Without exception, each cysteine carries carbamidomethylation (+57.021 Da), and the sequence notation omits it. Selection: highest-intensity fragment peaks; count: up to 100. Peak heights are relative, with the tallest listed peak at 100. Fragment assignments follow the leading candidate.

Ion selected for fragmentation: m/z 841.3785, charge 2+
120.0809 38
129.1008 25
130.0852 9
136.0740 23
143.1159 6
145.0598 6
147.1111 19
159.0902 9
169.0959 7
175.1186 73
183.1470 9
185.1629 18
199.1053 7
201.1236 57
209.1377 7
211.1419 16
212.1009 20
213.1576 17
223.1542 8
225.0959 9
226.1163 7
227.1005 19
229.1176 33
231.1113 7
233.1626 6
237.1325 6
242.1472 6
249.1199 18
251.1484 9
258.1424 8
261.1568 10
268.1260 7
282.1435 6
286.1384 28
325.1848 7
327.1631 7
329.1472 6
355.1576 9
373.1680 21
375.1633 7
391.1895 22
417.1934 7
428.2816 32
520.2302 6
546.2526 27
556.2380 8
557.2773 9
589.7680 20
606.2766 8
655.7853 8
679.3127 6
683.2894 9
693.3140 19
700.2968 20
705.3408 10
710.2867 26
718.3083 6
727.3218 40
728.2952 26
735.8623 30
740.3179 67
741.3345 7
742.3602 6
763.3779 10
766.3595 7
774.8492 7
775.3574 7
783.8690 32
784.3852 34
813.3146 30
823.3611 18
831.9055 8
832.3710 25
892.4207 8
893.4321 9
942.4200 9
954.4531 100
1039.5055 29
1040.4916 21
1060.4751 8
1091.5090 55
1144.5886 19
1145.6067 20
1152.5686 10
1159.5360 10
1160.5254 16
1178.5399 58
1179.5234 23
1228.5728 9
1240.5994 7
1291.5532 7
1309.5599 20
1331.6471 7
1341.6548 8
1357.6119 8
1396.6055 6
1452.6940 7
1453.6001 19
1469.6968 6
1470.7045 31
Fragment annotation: 175.1186 (y1 +R); 391.1895 (y3 +TD); 520.2302 (y4 +E); 683.2894 (y5 +Y); 740.3179 (y6 +G); 954.4531 (y8 +LT); 1091.5090 (y9 +H); 546.2526 (y9^2); 1178.5399 (y10 +S); 589.7680 (y10^2); 1309.5599 (y11 +M); 1396.6055 (y12 +S); 1453.6001 (y13 +G); 727.3218 (y13^2); 783.8690 (y14^2 +L); 229.1176 (b2 +DL); 286.1384 (b3 +G); 373.1680 (b4 +S); 728.2952 (b7 +MSH); 942.4200 (b9 +LT); 1291.5532 (b12 +GYE); 1160.5254 (y10-18); 718.3083 (y13-18^2); 774.8492 (y14-18^2); 775.3574 (y14-17^2); 268.1260 (b3-18); 355.1576 (b4-18); 710.2867 (b7-18); 823.3611 (b8-18); 201.1236 (a2); 258.1424 (a3); 832.3710 (precursor-18^2); 145.0598 (int GS); 223.1542 (int HL-28); 225.0959 (int SH); 251.1484 (int HL); 136.0740 (immonium Y)
Peptide call: DLGSMSHLTGYETDR (prob. 99%)
Modified residues: none; Chemical formula: C69H108N20O27S; Calculated mass: 1680.7413 Da; Explained intensity: 53%; Backbone bonds with an ion: 12 of 14; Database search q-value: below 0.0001; Protein match: Ubiquinone biosynthesis monooxygenase COQ6, mitochondrial (Coq6, Q8R1S0); Position in protein: 410-424; Taxon: Mus musculus

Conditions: This sample is of Mus musculus origin. Conditions of this sample: genotype: wild type. Peptides were produced with trypsin as the protease. Acquisition details: instrument Q Exactive Plus, fragmentation HCD.